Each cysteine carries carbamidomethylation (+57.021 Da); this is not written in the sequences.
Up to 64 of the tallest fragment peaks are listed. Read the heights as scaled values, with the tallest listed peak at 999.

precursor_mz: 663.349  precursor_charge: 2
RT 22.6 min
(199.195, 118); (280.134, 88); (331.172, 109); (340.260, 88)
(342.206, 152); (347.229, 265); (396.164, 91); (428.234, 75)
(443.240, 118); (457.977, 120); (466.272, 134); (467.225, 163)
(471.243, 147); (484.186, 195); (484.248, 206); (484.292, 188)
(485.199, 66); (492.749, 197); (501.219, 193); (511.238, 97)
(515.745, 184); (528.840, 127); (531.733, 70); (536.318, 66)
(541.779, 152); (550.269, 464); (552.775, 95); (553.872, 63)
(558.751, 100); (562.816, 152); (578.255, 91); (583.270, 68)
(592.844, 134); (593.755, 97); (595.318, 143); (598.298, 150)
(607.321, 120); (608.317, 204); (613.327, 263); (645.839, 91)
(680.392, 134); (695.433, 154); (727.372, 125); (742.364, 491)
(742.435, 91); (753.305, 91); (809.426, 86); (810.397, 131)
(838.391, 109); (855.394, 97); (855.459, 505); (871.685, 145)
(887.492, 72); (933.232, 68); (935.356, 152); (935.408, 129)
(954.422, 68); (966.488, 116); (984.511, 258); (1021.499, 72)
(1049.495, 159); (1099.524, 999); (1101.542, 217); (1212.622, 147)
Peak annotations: y3 347.23, y4 484.29, y5 613.33, y6 742.36, y7 855.46, y7²⁺ 428.23, y8 984.51, y8²⁺ 492.75, y9 1099.52, y9²⁺ 550.27, y10 1212.62, b3 342.21, b4 471.24, y4-H2O 466.27, y5-H2O 595.32, y8-H2O 966.49, y8-NH3²⁺ 484.25, y10-NH3²⁺ 598.30, int. EHSI 467.23, int. EIEE 501.22
Leading candidate: ILDEIEEHSIK
Confidence: very strong, 99%
Calculated monoisotopic mass: 1324.6874 Da
Backbone bonds with an ion: 8 of 10
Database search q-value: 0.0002

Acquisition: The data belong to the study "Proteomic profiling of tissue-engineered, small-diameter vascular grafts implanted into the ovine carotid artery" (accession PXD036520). Sampled organism(s): Ovis aries. Proteins were proteolysed with trypsin. Instrument for these spectra: timsTOF Pro.